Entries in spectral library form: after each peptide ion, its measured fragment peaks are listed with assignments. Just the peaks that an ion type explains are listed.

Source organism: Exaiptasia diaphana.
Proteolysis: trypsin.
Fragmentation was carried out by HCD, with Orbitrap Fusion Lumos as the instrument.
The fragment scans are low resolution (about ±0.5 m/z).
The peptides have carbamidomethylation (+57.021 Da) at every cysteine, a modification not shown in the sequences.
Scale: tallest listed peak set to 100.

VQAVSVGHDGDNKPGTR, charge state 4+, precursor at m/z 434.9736
[175.1,49] [y1],[228.1,25] [b2],[333.2,27] [y3],[413.2,30] [y4-NH3],
[430.2,100] [y4],[431.2,30] [y4 13C],[447.3,28] [b9(2+) or y13(3+)],[480.3,28] [y9(2+) or y14(3+)],
[549.1,36] [y10(2+)],[577.3,52] [y11(2+)],[670.4,58] [y13(2+)]
Probability: 0.99

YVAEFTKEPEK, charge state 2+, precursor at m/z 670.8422
[129.1,42] [y1-H2O],[147.1,25] [y1],[235.1,100] [a2],[263.1,53] [b2],
[334.2,17] [b3],[373.1,39] [y3],[504.3,15] [y8(2+)],[539.9,52] [y9(2+)],
[589.3,22] [y10(2+)],[630.3,20] [y5],[662.0,25] [precursor-H2O(2+)],[731.3,24] [y6],
[732.3,14] [y6 13C],[878.3,38] [y7],[879.4,19] [y7 13C],[1007.4,30] [y8],
[1008.4,17] [y8 13C],[1078.4,85] [y9],[1079.4,53] [y9 13C]
Probability: 0.99

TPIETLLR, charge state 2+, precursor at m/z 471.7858
[171.1,48] [a2],[175.1,36] [y1],[199.1,36] [b2],[288.1,26] [y2],
[421.4,75] [y7(2+)],[502.3,46] [y4],[631.3,100] [y5],[632.3,38] [y5 13C],
[744.4,74] [y6],[745.3,32] [y6 13C]
Probability: 0.98

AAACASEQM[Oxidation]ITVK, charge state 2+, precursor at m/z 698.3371
[143.4,48] [b2],[147.4,29] [y1],[214.4,27] [b3],[246.4,16] [y2],
[347.3,33] [y3],[374.2,22] [b4],[460.4,16] [y4],[582.9,20] [y10-H2O(2+)],
[592.0,35] [y10(2+)],[607.3,19] [y5],[689.4,20] [precursor-H2O(2+)],[735.4,23] [y6],
[864.3,28] [y7],[865.4,14] [y7 13C],[951.4,100] [y8],[952.4,49] [y8 13C],
[1022.4,90] [y9],[1023.4,46] [y9 13C],[1182.4,22] [y10],[1183.4,14] [y10 13C]
Probability: 0.99

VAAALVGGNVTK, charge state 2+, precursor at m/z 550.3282
[129.1,91] [y1-H2O],[143.1,53] [a2],[147.1,44] [y1],[171.1,50] [b2],
[242.1,51] [b3],[426.2,33] [b5],[575.3,64] [y6],[674.3,100] [y7],
[675.3,40] [y7 13C],[787.4,44] [y8],[858.4,29] [y9],[929.4,42] [y10],
[930.4,28] [y10 13C]
Probability: 0.99